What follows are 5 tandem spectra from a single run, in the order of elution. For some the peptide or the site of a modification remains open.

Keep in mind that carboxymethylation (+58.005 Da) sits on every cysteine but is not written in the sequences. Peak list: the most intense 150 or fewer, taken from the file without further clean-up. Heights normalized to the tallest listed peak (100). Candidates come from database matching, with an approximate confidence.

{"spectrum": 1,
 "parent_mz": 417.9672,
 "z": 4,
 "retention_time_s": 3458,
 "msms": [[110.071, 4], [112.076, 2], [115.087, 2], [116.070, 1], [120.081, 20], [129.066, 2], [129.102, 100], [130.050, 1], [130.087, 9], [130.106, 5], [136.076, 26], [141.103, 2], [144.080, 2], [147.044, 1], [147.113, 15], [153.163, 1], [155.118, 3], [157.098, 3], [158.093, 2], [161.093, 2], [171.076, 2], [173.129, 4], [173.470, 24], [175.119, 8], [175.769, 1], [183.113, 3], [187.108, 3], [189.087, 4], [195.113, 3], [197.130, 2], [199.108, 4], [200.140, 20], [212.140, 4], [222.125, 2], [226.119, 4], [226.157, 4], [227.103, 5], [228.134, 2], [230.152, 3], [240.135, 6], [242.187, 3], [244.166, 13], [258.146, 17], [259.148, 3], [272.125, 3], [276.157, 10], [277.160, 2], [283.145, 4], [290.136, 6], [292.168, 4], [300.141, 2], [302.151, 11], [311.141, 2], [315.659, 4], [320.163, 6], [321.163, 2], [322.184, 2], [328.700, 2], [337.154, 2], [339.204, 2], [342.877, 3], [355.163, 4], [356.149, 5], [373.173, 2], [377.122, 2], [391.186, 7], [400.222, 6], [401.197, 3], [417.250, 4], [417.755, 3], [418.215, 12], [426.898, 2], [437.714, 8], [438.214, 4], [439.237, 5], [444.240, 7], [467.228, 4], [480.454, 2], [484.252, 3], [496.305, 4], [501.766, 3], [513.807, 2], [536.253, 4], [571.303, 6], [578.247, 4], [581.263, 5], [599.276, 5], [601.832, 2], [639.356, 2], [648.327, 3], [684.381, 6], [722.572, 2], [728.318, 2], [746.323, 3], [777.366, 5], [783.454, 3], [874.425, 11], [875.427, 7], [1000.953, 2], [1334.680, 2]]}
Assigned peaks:
- a1+, 129.10
- imm(Y), 136.08
- imm(F), 120.08
- y2-H2O+, 258.15
- y1+, 147.11
- y7+, 874.43
- b2-H2O+, 302.15
- y2+, 276.16
- y1-NH3+, 130.09
- y7++, 437.71
- y7+ 13C, 875.43
- y3+, 391.19
- b2+, 320.16
- a3+, 439.24
- a1+ 13C, 130.11
- internal PEE, 356.15
- internal PE, 227.10
- y6+, 777.37
- internal YF-CO, 283.15
- y7++ 13C, 438.21
- internal PE-CO, 199.11
- internal KP, 226.16
- a2+, 292.17
- b3+, 467.23
- b4-H2O+, 536.25
- y5-H2O++, 315.66
- y5+, 648.33
- y2-H2O+ 13C, 259.15
- y8++, 501.77
- b1+, 157.10
- internal LK, 242.19
- y3-H2O+, 373.17
- b10+++, 426.90
- internal YF, 311.14
- internal PEEKDE, 728.32
- y2+ 13C, 277.16
- b2+ 13C, 321.16
Proposed peptide: [Formyl]-KYFSLKPEEKDEK
Confidence: 80%
Could also be: K[Formyl]YFSLKPEEKDEK (5%)
Same sequence; the site is what is uncertain.

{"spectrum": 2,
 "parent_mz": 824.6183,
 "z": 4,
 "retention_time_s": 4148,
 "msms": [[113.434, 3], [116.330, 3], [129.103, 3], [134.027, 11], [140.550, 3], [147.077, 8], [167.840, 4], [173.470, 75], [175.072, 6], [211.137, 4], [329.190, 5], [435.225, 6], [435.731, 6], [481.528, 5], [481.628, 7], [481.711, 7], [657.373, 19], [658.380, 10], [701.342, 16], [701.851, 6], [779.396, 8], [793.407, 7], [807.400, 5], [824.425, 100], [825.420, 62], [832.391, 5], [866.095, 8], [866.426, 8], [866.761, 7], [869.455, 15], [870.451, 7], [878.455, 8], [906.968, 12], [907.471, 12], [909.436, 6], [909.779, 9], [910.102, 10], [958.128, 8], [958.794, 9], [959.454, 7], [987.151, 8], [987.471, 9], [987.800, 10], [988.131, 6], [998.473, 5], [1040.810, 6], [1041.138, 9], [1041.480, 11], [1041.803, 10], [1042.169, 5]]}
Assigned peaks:
- y5+, 657.37
- y7+, 869.46
- y26+++ 13C2, 1041.48
- y5+ 13C, 658.38
- y26+++ 13C, 1041.14
- y24+++, 958.13
- y25+++, 987.15
- a2+, 147.08
- y22+++ 13C, 866.43
- y22+++, 866.10
- y7+ 13C, 870.45
- y22+++ 13C2, 866.76
- y26+++, 1040.81
- b2+, 175.07
- y7++ 13C, 435.73
- y7++, 435.23
- y21+++, 832.39
- y8+, 998.47
- y5++, 329.19
Proposed peptide: SSCSFETCPRPTEKQEAELGEPDPEQKR at M+1
Confidence: 90%
Monoisotopic mass: 3293.4452 Da; Cleavages seen: 8 of 27; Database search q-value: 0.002

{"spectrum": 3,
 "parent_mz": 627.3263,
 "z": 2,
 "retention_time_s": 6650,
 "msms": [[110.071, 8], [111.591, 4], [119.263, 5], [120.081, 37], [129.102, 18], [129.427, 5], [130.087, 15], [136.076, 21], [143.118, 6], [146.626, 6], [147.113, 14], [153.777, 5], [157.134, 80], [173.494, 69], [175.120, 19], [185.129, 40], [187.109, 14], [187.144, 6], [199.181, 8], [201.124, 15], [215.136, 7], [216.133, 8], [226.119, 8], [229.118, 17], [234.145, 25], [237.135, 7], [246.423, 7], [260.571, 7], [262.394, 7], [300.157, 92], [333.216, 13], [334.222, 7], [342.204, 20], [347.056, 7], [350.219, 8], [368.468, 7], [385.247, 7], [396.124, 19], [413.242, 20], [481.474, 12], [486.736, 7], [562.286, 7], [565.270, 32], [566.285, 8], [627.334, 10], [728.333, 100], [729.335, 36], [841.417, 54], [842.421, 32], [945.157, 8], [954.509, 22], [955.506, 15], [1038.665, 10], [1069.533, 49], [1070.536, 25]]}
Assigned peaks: no ion series assigned
Proposed peptide: unidentified

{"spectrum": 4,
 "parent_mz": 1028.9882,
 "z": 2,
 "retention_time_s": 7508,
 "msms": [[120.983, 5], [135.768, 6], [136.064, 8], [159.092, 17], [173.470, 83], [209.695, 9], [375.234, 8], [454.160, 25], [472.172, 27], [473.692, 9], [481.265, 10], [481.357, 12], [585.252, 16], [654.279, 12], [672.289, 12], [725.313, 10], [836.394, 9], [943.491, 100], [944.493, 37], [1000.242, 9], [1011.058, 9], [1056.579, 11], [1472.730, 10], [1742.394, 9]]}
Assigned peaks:
- y8+, 943.49
- y8+ 13C, 944.49
- b5+, 472.17
- b5-H2O+, 454.16
- b6+, 585.25
- b7+, 672.29
- b7-H2O+, 654.28
- y9+, 1056.58
- b8-H2O+, 725.31
- y13+, 1472.73
- y3+, 375.23
Proposed peptide: [Formyl]-VGDGDLSAEEIPENEVSLR
Confidence: 35%

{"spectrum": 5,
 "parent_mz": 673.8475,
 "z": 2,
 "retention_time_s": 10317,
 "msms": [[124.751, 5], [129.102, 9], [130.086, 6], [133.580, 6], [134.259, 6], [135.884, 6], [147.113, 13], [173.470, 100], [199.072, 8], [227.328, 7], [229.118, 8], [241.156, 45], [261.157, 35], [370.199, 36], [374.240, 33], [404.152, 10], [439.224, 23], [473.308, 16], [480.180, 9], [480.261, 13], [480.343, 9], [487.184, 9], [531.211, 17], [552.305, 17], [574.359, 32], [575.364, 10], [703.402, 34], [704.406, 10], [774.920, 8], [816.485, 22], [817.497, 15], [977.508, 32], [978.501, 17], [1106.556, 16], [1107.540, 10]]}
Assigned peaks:
- b2+, 241.16
- b3+, 370.20
- y2+, 261.16
- y6+, 703.40
- y3+, 374.24
- y5+, 574.36
- y8+, 977.51
- y7+, 816.49
- b4+, 531.21
- y4+, 473.31
- y9+, 1106.56
- y1+, 147.11
- internal ECL, 404.15
- y6+ 13C, 704.41
- y5+ 13C, 575.36
- y1-H2O+, 129.10
- internal VE, 229.12
- y1-NH3+, 130.09
Proposed peptide: [Formyl]-LVECLETVLNK
Confidence: 90%
Monoisotopic mass: 1345.6799 Da; Cleavages seen: 9 of 10; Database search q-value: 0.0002

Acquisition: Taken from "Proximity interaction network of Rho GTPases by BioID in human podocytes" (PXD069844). Species sampled: Homo sapiens. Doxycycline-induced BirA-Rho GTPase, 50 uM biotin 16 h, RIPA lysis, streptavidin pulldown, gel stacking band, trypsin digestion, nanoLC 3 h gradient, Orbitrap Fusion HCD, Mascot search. Recorded for this sample: material: immortalized podocytes, streptavidin pulldown; treatment: BioID bait Cdc42; genotype: wild type. Digested with trypsin. MS used: Orbitrap Fusion.